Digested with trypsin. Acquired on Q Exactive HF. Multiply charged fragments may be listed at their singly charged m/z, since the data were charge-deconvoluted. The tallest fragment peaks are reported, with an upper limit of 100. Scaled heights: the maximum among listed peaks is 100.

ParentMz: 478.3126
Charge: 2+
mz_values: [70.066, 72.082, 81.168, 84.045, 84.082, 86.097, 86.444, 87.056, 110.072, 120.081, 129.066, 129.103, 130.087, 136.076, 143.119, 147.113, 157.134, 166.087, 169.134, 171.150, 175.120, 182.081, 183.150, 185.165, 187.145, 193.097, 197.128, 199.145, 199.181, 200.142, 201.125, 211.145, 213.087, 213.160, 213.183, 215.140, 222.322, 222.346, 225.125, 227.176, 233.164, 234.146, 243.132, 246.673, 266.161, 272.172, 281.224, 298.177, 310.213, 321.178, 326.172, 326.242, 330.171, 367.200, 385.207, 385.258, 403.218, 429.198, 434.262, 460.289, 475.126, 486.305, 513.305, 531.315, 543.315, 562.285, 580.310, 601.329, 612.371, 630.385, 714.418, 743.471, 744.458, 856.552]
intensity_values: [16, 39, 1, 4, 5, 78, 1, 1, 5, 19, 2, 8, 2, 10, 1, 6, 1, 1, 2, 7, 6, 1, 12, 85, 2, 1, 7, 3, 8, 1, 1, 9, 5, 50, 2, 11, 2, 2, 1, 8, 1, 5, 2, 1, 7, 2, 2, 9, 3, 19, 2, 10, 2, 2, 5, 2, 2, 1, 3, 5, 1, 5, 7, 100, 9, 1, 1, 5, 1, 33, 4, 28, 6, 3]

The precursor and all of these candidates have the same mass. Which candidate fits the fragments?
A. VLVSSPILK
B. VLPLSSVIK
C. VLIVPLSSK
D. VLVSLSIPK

Choose C, VLIVPLSSK. Totals of matched b and y ions: 4 for A, 5 for B, 11 for C and 4 for D.

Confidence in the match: 99%
What each peak is: 531.32 y5 | 185.17 a2 | 86.10 imm(L/I) | 213.16 b2 | 72.08 imm(V) | 630.39 y6 | 743.47 y7 | 321.18 y3 | 70.07 imm(P) | 183.15 internal-PL-CO | 326.24 b3 | 298.18 internal-PLS | 211.15 internal-PL | 129.10 y1-H2O | 199.18 internal-LI-CO | 227.18 internal-LI | 197.13 internal-VP | 266.16 y5++ | 513.31 y5-H2O | 147.11 y1 | 234.15 y2 | 385.21 internal-PLSS | 84.08 imm(K-NH3) | 434.26 y4 | 856.55 y8 | 310.21 internal-IVP | 169.13 internal-VP-CO | 130.09 y1-NH3 | 201.13 internal-LS | 612.37 y6-H2O